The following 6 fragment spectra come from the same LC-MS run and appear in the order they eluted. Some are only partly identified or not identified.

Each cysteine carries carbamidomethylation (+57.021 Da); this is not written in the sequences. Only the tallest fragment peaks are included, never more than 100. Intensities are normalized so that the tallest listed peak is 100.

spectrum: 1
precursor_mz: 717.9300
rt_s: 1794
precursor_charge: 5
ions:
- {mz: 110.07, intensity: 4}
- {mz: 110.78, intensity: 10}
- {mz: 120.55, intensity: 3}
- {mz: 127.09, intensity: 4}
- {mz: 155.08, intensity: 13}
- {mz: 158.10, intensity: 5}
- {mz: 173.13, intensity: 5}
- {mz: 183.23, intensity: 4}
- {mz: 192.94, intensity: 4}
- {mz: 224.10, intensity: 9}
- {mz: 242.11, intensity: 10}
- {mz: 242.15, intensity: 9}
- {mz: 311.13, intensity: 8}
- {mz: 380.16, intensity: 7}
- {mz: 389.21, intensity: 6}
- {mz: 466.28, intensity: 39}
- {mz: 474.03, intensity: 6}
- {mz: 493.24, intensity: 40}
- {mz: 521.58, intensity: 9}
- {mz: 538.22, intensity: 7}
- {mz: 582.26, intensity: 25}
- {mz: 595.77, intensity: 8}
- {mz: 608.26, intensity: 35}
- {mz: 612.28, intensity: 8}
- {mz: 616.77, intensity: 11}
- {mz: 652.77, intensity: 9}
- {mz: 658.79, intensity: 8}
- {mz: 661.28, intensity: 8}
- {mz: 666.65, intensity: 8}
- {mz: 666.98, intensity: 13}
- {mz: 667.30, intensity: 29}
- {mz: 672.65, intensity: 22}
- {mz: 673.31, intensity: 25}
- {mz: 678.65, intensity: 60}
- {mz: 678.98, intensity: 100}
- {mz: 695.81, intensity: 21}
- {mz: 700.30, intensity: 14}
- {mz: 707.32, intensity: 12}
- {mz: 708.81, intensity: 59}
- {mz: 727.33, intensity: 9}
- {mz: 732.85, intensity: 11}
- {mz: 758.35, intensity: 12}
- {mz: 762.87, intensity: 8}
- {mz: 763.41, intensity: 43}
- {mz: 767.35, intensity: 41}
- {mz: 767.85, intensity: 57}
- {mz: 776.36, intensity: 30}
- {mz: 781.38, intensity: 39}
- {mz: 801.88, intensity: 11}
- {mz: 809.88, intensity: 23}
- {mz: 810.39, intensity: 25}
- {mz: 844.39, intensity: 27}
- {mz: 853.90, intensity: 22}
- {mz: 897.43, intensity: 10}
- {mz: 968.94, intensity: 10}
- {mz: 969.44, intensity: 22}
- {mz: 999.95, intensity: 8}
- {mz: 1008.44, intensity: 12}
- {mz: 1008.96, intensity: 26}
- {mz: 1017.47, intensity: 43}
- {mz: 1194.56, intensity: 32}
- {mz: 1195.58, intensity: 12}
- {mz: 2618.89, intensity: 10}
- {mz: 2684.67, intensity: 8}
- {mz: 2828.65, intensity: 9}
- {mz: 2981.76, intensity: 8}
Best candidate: LSGSGTHSHGNQSTTVPGSSSGPLQNHQHVDSSSGR isolated at M+1
Certainty: fair, 80%
Close rivals: none
Matched peaks:
immonium H 110.07
int. PG-CO 127.09
int. PG 155.08
a2+ 173.13
int. PGS-H2O 224.10
int. PGS 242.11
int. LQ 242.15
y5+ 493.24
b12++ 582.26
y6+ 608.26
y11++ 612.28
b13-H2O++ 616.77
b14-H2O++ 667.30
y20+++ 678.65
y20+++ isotope 678.98
y7+ 707.32
b8+ 727.33
y13++ 732.85
b16-H2O++ 767.35
b16-NH3++ 767.85
b16++ 776.36
y14++ 781.38
y15++ 809.88
y15++ isotope 810.39
y8+ 844.39
y19++ 968.94
y19++ isotope 969.44
y20-NH3++ 1008.96
y20++ 1017.47

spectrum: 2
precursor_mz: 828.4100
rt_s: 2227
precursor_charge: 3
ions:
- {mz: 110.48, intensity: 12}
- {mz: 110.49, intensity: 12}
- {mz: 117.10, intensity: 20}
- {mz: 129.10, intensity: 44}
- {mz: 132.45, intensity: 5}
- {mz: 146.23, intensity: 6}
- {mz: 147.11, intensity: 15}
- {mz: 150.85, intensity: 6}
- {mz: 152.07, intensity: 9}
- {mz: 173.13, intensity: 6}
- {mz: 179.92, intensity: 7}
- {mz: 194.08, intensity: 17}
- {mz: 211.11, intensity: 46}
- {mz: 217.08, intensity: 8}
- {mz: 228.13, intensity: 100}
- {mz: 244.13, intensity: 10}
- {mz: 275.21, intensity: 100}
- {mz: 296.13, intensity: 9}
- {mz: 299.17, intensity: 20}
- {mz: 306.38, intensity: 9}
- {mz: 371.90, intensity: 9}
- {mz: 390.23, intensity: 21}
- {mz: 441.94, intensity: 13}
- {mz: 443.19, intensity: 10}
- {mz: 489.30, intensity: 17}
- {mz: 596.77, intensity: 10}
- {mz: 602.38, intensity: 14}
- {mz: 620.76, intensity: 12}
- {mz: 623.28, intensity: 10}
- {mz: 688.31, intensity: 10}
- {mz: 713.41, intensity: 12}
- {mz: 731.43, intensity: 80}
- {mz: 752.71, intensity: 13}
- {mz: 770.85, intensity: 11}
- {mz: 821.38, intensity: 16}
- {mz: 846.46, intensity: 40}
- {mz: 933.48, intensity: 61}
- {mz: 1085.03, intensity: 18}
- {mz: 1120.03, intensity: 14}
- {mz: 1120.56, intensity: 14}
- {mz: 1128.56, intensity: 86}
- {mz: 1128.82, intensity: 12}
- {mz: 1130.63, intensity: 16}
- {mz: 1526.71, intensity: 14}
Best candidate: VQAQENAHGLSSSLQSN(deam)ELVDKK
Certainty: good, 90%
Close rivals: none
Matched peaks:
y1-H2O+ 129.10
y1+ 147.11
b2-NH3+ 211.11
b2+ 228.13
int. DK 244.13
y2+ 275.21
b3+ 299.17
y3+ 390.23
int. AQEN 443.19
y4+ 489.30
y5+ 602.38
y6-H2O+ 713.41
y6+ 731.43
y21+++ 752.71
y7+ 846.46
y8+ 933.48
y21-NH3++ 1120.03
y21++ 1128.56

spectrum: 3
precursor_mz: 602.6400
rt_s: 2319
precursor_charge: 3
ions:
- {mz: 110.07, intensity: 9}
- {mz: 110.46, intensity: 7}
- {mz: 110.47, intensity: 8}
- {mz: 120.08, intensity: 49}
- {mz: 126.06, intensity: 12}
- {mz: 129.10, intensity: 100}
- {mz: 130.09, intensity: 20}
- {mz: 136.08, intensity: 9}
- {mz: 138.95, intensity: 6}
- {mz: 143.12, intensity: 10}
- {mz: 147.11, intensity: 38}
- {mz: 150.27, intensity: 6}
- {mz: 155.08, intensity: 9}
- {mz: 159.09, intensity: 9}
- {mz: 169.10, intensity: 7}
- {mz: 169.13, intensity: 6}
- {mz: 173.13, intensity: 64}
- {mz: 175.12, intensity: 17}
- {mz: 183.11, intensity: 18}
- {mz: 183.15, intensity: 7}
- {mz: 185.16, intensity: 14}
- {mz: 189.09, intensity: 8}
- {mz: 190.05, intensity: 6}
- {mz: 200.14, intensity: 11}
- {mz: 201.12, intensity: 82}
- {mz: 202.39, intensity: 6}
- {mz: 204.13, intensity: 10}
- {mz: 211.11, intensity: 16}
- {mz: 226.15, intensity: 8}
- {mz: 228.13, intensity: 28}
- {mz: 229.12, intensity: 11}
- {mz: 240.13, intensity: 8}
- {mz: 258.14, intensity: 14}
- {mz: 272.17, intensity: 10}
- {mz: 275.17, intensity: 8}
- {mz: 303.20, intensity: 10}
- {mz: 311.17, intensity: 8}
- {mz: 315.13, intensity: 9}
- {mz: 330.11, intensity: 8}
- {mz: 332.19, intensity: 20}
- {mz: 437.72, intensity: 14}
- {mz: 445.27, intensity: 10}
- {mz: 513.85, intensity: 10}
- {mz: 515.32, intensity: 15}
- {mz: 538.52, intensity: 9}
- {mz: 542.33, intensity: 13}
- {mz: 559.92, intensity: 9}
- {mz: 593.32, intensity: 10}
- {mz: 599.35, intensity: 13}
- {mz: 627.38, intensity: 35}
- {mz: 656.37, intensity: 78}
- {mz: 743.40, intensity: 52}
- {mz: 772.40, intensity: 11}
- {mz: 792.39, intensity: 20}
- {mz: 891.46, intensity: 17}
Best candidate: LNEAKEEFTSGGPLGQK isolated at M+1
Certainty: good, 90%
Close rivals: none
Matched peaks:
immonium F 120.08
y1-H2O+ 129.10
y1-NH3+ 130.09
y1+ 147.11
a2+ 200.14
b2-NH3+ 211.11
b2+ 228.13
y2-NH3+ 258.14
y2+ 275.17
int. NEA 315.13
y3+ 332.19
y4+ 445.27
y5+ 542.33
y6+ 599.35
y7+ 656.37
y8+ 743.40

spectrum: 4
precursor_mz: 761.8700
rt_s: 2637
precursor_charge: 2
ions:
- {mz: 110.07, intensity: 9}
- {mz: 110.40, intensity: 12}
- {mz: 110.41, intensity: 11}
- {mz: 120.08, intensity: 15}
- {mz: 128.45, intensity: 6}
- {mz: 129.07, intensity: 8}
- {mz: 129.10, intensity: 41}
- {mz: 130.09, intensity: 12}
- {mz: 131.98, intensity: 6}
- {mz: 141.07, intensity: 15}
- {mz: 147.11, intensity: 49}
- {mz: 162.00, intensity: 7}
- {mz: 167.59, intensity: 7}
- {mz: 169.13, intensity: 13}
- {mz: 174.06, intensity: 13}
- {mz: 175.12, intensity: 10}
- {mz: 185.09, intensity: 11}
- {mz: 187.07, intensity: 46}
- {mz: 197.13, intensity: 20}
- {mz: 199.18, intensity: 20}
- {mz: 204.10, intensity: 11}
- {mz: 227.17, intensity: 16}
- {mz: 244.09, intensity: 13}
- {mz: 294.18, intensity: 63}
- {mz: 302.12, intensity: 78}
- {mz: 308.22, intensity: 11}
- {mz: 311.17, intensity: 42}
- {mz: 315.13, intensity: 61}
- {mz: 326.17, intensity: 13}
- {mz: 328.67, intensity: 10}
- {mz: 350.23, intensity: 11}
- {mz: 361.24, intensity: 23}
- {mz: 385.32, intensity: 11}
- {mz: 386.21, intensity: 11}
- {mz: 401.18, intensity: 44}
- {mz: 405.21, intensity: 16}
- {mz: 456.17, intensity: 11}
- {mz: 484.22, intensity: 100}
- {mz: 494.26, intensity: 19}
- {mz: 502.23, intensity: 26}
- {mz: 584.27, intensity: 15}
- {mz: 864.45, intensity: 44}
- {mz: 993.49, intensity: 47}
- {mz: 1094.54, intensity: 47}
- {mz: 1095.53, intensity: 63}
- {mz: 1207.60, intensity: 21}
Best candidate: ADQLTEEQIAEFK isolated at M+1
Certainty: good, 90%
Close rivals: none
Matched peaks:
immonium F 120.08
y1-H2O+ 129.10
y1-NH3+ 130.09
y1+ 147.11
b2+ 187.07
y2+ 294.18
b3+ 315.13
y3-H2O+ 405.21
y4+ 494.26
y7+ 864.45
y8+ 993.49
y9+ 1094.54
y9+ isotope 1095.53

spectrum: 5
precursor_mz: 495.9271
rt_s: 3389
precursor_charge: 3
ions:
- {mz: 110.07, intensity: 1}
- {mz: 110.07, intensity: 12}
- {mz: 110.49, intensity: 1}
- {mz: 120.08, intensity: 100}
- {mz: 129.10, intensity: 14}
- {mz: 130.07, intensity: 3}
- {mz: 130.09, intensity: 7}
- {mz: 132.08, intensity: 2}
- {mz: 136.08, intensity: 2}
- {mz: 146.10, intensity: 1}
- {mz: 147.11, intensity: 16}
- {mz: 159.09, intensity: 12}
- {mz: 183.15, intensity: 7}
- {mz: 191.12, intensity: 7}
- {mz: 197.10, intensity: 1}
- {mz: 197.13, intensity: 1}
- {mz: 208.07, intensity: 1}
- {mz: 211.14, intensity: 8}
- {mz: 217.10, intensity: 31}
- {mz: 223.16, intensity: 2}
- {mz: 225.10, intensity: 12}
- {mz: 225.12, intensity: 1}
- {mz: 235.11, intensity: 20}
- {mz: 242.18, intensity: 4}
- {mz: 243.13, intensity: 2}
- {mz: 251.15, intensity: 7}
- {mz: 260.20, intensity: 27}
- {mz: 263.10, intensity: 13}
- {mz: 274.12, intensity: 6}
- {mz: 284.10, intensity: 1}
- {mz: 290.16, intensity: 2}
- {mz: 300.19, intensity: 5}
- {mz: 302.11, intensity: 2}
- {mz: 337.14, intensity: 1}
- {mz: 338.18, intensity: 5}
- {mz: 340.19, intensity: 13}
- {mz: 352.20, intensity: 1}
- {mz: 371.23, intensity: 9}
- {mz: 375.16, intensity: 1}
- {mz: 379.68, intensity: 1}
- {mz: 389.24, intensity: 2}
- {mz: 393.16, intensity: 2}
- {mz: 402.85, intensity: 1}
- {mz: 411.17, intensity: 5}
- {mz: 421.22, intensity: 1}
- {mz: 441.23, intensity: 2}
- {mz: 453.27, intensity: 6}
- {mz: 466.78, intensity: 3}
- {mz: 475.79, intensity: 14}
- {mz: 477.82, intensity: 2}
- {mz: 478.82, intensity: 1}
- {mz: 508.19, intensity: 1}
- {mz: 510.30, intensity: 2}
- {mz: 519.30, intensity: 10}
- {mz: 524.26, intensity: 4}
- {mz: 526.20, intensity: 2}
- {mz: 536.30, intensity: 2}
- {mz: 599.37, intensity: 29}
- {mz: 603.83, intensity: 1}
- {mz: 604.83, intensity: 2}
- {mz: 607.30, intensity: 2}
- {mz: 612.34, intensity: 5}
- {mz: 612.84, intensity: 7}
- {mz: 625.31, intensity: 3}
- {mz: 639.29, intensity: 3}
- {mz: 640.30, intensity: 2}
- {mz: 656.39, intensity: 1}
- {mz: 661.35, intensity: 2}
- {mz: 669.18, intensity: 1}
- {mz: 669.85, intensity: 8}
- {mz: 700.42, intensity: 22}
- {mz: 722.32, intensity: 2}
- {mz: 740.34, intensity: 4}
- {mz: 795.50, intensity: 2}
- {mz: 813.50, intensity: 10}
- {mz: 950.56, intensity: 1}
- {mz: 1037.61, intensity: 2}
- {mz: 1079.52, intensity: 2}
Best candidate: FN(deam)WSHLTPLELK
Certainty: firm, 99%
Close rivals: none
Matched peaks:
immonium H 110.07
immonium F 120.08
y1-H2O+ 129.10
y1-NH3+ 130.09
y1+ 147.11
immonium W 159.09
int. PL-CO 183.15
int. SH-CO 197.10
int. PL 211.14
int. HL-CO 223.16
int. SH 225.10
a2+ 235.11
y2-H2O+ 242.18
int. LE 243.13
int. HL 251.15
y2+ 260.20
b2+ 263.10
int. WS 274.12
y5++ 300.19
int. N(deam)W 302.11
b5++ 337.14
int. SHL 338.18
int. PLE 340.19
int. HLT 352.20
y3-H2O+ 371.23
y3+ 389.24
int. WSH-H2O 393.16
int. WSH 411.17
int. TPLE 441.23
int. PLEL 453.27
y8-H2O++ 466.78
y8++ 475.79
y9-H2O++ 510.30
y9++ 519.30
int. WSHL 524.26
int. N(deam)WSH 526.20
y5+ 599.37
y10-NH3++ 603.83
y10++ 612.34
y11++ 669.85
y6+ 700.42
y7-H2O+ 795.50
y7+ 813.50
y8+ 950.56

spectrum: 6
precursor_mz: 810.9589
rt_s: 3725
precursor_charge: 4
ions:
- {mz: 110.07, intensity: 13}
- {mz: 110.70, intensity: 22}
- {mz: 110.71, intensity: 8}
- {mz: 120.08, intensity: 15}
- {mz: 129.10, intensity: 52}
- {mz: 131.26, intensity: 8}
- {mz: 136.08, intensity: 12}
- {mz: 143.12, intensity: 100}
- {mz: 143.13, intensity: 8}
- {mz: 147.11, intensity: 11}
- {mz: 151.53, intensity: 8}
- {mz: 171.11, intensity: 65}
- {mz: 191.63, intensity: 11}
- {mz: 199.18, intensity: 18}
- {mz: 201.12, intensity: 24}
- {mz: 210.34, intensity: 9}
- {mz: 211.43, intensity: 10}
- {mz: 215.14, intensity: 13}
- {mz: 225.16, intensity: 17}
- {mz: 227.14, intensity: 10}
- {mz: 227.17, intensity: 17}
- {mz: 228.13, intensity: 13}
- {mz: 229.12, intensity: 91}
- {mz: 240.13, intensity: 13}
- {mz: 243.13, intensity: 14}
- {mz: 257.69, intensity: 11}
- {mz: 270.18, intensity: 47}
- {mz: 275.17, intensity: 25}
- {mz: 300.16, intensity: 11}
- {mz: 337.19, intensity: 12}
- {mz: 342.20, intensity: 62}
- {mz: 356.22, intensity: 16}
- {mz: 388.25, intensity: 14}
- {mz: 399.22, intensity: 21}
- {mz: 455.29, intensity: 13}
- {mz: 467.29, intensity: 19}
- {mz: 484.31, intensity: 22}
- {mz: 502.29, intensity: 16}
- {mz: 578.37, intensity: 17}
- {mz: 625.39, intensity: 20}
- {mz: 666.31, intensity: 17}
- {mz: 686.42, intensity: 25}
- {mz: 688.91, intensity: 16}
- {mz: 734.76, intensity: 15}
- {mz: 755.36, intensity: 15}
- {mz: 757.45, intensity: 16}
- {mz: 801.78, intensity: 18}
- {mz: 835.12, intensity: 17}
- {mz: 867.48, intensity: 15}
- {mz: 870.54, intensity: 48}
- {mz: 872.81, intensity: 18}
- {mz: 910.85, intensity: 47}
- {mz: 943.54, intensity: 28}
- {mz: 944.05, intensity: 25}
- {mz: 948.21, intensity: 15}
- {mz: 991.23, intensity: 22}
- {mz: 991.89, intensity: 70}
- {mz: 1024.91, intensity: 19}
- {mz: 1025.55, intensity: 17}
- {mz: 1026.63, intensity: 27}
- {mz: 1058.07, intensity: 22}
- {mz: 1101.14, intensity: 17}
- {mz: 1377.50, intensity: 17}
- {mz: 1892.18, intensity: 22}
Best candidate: GIVELLLTSDGEKHVLSGHTKGVLAAINLQK
Certainty: good, 90%
Close rivals: none
Matched peaks:
immonium H 110.07
y1-H2O+ 129.10
a2+ 143.12
y1+ 147.11
b2+ 171.11
b3+ 270.18
y2+ 275.17
int. IVE 342.20
int. ELL 356.22
y3+ 388.25
b4+ 399.22
y4+ 502.29
b6+ 625.39
y6+ 686.42
y7+ 757.45
y24+++ 835.12
y8+ 870.54
y25+++ 872.81
y18++ 943.54
y27+++ 948.21
y28+++ 991.23
y10+ 1026.63

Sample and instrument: organism=Homo sapiens. Digestion: trypsin. Fragmentation was carried out by HCD.